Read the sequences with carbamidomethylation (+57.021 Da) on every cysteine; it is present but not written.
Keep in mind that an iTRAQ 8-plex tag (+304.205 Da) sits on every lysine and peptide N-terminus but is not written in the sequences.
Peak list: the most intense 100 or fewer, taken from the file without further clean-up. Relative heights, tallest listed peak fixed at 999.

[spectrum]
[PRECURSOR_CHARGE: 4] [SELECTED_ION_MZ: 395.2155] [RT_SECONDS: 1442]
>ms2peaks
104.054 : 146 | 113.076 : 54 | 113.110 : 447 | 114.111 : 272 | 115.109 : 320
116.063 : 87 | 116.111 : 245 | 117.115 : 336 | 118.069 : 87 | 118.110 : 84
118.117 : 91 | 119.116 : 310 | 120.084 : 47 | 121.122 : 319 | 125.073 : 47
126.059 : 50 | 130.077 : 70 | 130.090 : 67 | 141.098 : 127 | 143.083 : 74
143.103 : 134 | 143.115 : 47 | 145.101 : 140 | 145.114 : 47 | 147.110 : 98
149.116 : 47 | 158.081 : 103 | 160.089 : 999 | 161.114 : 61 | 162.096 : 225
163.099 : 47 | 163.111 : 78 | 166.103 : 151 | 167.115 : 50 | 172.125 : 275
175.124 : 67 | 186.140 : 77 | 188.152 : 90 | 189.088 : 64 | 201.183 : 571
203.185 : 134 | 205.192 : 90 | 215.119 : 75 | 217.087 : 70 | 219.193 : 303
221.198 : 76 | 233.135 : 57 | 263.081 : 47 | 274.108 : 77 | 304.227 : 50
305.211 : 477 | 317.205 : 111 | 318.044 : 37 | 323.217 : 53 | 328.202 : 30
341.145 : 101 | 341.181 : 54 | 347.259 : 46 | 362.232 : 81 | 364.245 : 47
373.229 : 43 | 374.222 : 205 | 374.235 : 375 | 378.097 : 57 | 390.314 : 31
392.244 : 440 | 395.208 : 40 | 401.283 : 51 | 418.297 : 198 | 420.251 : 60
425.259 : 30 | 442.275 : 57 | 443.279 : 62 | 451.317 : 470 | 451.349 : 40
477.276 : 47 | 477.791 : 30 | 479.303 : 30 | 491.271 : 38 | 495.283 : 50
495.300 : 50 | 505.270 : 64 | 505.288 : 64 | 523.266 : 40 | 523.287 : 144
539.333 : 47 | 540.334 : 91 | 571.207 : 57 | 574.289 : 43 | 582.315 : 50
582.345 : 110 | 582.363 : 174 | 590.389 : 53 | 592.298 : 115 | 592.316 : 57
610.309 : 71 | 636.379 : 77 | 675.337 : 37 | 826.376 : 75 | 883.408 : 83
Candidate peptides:
  SMSTDGLMK (confident)
Molecular formula: C52[13C]14H116N16[15N]2O21S2
Calculated monoisotopic mass: 1576.8414 Da
Error: -5.4 ppm
Explained intensity: 39%
Bonds covered: 7 of 8
Source protein: Citrate synthase, mitochondrial (Cs, Q9CZU6)
Position in protein: 451-459
Residues whose order the peaks leave open: T4-D5
Labelled peaks: whole tag (305.211), y1 (451.317), reporter ion (113.110), b1 (392.244), reporter ion (117.115), reporter ion (115.109), reporter ion (121.122), reporter ion (119.116), reporter ion (114.111), reporter ion (116.111), y2 (582.363), Imm-M (104.054), b2 (523.287), b3-H2O (592.298), reporter ion (118.117), reporter ion (118.110), b6 (883.408), b5 (826.376), b3 (610.309), b2-H2O (505.270), a2 (495.283), a3 (582.315), a1 (364.245)

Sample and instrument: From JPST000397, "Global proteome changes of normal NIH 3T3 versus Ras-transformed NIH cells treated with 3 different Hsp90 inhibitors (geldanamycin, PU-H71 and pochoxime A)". Organism of origin: Mus musculus. Conditions of this sample: material: cultured fibroblast cells; time: 24 h treatment; medium: DMEM with 10% fetal bovine serum; mixed in run: normal NIH-3T3 and Ras-transformed NIH-3T3 cells treated with vehicle (DMSO), geldanamycin, PU-H71 or pochoxime A. Digest: trypsin. Measurements were performed with TripleTOF 5600 as the instrument.